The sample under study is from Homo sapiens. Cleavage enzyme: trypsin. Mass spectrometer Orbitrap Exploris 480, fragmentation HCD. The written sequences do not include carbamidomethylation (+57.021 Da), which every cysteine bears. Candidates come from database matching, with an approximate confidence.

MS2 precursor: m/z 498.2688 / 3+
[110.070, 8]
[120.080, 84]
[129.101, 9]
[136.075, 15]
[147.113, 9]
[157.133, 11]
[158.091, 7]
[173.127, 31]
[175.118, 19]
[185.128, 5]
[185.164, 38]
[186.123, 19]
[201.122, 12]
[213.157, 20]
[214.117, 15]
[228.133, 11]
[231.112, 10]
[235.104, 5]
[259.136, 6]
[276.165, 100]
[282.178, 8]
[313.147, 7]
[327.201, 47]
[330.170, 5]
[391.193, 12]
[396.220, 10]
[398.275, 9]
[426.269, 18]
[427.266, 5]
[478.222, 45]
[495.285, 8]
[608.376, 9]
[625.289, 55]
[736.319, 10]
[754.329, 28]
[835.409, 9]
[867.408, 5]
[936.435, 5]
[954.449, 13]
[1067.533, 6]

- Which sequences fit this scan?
    VLNVISLEFSDTR	99%

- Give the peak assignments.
  175.118: y1, 276.165: y2, 391.193: y3, 478.222: y4, 625.289: y5, 313.147: y5^2, 754.329: y6, 867.408: y7, 954.449: y8, 1067.533: y9, 213.157: b2, 327.201: b3, 426.269: b4, 158.091: y1-17, 259.136: y2-17, 736.319: y6-18, 936.435: y8-18, 608.376: b6-18, 185.164: a2, 398.275: a4, 173.127: int. IS-28, 186.123: int. NV-28, 201.122: int. IS, 214.117: int. NV, 228.133: int. LN, 235.104: int. FS, 120.080: F immonium

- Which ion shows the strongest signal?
  That peak, m/z 276.165, is y2: the last 2 residues (TR), charge 1+.